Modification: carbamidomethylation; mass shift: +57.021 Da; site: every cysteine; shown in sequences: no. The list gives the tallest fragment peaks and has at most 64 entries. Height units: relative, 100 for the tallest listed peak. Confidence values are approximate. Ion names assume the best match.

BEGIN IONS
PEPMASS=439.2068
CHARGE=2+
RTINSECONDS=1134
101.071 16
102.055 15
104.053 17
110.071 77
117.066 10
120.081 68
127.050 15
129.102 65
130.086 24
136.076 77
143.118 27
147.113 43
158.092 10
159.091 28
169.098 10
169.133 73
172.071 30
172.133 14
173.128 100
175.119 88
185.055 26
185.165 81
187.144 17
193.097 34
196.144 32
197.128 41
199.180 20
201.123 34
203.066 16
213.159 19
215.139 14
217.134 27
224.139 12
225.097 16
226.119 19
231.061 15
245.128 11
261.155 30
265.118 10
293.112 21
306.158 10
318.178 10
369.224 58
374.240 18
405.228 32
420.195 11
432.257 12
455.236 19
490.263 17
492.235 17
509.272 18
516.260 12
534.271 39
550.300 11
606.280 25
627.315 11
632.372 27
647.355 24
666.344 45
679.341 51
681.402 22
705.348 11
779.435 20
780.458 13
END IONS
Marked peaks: immonium E (102.055), immonium M (104.053), y1-NH3 (158.092), y1 (175.119), a2 (203.066), b2 (231.061), y3 (405.228), y4-H2O (516.260), y4 (534.271), y5 (647.355)
Sequence: DDLEMVR
Probability correct: 0.90
Not ruled out: n/a
Formula: C35H60N10O14S; Precursor error: -2.4 ppm; Cleavages seen: 4 of 6; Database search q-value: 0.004

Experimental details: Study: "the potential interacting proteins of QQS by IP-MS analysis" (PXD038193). The material is from Arabidopsis thaliana. The protease used was trypsin. Fragmentation: HCD; instrument: LTQ.